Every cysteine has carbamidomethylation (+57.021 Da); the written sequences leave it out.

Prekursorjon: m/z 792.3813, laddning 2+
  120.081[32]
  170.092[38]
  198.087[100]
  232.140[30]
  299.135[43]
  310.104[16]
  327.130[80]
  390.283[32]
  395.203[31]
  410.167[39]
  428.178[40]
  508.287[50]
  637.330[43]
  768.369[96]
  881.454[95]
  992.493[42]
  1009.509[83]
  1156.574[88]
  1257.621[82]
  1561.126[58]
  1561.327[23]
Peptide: [Delta:H(2)C(2)]-NGETFQLMELYGR
Confidence in the match: 85%
Also possible: something else - 15%
Monoisotopic mass: 1582.7450 Da; Error: +1.9 ppm; Bond coverage: 10 of 12; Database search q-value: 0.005
Fragment ions: 120.081: imm. F, 170.092: a2, 198.087: b2, 232.140: y2, 299.135: a3, 310.104: b3-NH3, 327.130: b3, 395.203: y3, 410.167: b4-H2O, 428.178: b4, 508.287: y4, 637.330: y5, 768.369: y6, 881.454: y7, 992.493: y8-NH3, 1009.509: y8, 1156.574: y9, 1257.621: y10

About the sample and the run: Sample source (organism): Rattus norvegicus. Conditions of this sample: method: nanoLC-MS/MS, data-dependent acquisition, label-free. Digestion of the proteins employed trypsin.